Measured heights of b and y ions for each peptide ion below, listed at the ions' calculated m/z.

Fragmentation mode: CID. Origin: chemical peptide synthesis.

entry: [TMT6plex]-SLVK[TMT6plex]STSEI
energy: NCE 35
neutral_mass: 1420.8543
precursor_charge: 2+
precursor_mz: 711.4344
645.887 Th / 999 "b8(2+)"
581.366 Th / 340 "b7(2+)"
537.850 Th / 320 "b6(2+)"
443.810 Th / 220 "b4(2+)"
893.514 Th / 220 "y6"
487.326 Th / 170 "b5(2+)"
529.355 Th / 150 "b3"
992.583 Th / 140 "y7"
430.286 Th / 130 "b2"
1105.667 Th / 120 "y8"
317.202 Th / 90 "b1"
886.613 Th / 40 "b4"
973.645 Th / 20 "b5"
1074.692 Th / 10 "b6"

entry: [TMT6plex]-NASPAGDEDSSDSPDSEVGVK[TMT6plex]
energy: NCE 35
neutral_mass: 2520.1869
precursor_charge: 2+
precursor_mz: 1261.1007
1146.620 Th / 999 "y9"
1375.581 Th / 859 "b12"
1086.490 Th / 719 "b9"
847.509 Th / 549 "y6"
1435.711 Th / 539 "y12"
842.421 Th / 509 "b7"
1674.693 Th / 350 "b15"
1679.781 Th / 260 "y14"
502.282 Th / 190 "b3"
532.366 Th / 160 "y3"
631.434 Th / 160 "y4"
1059.588 Th / 160 "y8"
1462.613 Th / 160 "b13"
971.463 Th / 130 "b8"
376.276 Th / 120 "y1"
1550.738 Th / 110 "y13"
1348.679 Th / 80 "y11"
1890.767 Th / 80 "b17"
415.250 Th / 70 "b2"
1173.522 Th / 70 "b10"
1989.836 Th / 70 "b18"
670.372 Th / 60 "b5"
961.937 Th / 60 "y17(2+)"
962.536 Th / 60 "y7"
727.394 Th / 50 "b6"
475.344 Th / 40 "y2"
674.843 Th / 40 "y11(2+)"
760.477 Th / 40 "y5"
1010.463 Th / 30 "y18(2+)"
1794.808 Th / 30 "y15"
1851.829 Th / 30 "y16"
1922.866 Th / 30 "y17"
775.873 Th / 20 "y13(2+)"
897.908 Th / 20 "y15(2+)"
1761.725 Th / 20 "b16"

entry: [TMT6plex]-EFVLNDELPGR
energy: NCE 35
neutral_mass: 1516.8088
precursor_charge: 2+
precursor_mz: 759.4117
947.504 Th / 999 "b6"
571.320 Th / 929 "y5"
1076.546 Th / 490 "b7"
442.277 Th / 460 "y4"
605.350 Th / 310 "b3"
506.281 Th / 250 "b2"
1159.611 Th / 250 "y10"
1189.630 Th / 250 "b8"
913.474 Th / 220 "y8"
718.434 Th / 190 "b4"
329.193 Th / 170 "y3"
359.213 Th / 170 "b1"
800.390 Th / 140 "y7"
1012.542 Th / 120 "y9"
832.477 Th / 100 "b5"
686.347 Th / 80 "y6"
1343.704 Th / 50 "b10"
343.677 Th / 20 "y6(2+)"

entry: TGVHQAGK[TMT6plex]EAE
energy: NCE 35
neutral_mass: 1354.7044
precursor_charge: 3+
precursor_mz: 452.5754
604.833 Th / 999 "b10(2+)"
569.314 Th / 609 "b9(2+)"
504.793 Th / 220 "b8(2+)"
599.325 Th / 130 "y9(2+)"
148.060 Th / 110 "y1"
219.098 Th / 110 "y2"
549.791 Th / 70 "y8(2+)"
627.836 Th / 70 "y10(2+)"
417.232 Th / 60 "y6(2+)"
395.204 Th / 50 "b4"
481.261 Th / 40 "y7(2+)"
594.299 Th / 40 "b6"
381.713 Th / 30 "y5(2+)"
523.262 Th / 30 "b5"
348.140 Th / 20 "y3"
297.653 Th / 10 "b6(2+)"
762.419 Th / 10 "y5"

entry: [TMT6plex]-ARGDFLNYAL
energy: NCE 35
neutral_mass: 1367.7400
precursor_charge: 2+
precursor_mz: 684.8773
619.330 Th / 999 "b9(2+)"
583.811 Th / 370 "b8(2+)"
502.280 Th / 210 "b7(2+)"
534.777 Th / 210 "y9(2+)"
629.357 Th / 170 "b4"
1003.552 Th / 110 "b7"
889.509 Th / 50 "b6"
445.258 Th / 40 "b6(2+)"
1166.616 Th / 30 "b8"
457.308 Th / 20 "b2"
740.398 Th / 20 "y6"
776.425 Th / 20 "b5"
1068.547 Th / 20 "y9"
388.716 Th / 10 "b5(2+)"